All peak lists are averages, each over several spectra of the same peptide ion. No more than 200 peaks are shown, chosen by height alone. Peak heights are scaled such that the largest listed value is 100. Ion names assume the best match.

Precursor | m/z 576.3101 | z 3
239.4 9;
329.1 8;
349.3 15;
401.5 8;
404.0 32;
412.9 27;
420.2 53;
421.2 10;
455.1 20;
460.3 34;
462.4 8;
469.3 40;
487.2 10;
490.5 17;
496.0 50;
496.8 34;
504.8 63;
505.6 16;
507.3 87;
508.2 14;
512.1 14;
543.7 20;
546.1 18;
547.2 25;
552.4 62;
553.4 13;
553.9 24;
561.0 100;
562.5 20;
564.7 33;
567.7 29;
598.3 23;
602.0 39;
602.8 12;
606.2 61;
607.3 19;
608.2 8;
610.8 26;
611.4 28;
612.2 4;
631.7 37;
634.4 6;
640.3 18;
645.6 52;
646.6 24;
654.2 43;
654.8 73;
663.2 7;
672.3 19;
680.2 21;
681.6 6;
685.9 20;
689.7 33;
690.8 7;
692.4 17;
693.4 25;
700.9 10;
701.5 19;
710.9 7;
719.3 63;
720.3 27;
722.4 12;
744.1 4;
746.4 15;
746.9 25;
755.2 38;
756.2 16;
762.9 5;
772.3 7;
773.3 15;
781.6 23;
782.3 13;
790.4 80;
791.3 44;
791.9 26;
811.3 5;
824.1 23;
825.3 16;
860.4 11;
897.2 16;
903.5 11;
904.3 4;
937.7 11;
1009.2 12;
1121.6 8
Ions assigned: y5 = 507.3, y8 = 790.4, b13 2+ = 654.8, y7 = 719.3, b10 2+ = 504.8, y6 = 606.2, y4 = 420.2, y8 isotope = 791.3, b9 2+ = 469.3, b15 2+ = 755.2, b14 2+ = 689.7, b8 2+ = 412.9, y7 isotope = 720.3, b12 2+ = 610.8, y6 isotope = 607.3, y5 isotope = 508.2, y9 = 903.5, y4 isotope = 421.2, b11 = 1121.6, y8-H2O = 772.3
Assignment: THAGTENLLALVSAMAK, probability 0.99
PTMs: none; Calculated monoisotopic mass: 1725.9084 Da; Protein: D-tagatose-1,6-bisphosphate aldolase subunit GatY (gatY, P0C8J6); Location: 55-71; Stretches of unproven order: T1-L8, A16-K17

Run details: The sample derives from Escherichia coli. Dissociation method: CID. Low-resolution MS/MS; allow 0.5 m/z on fragment masses.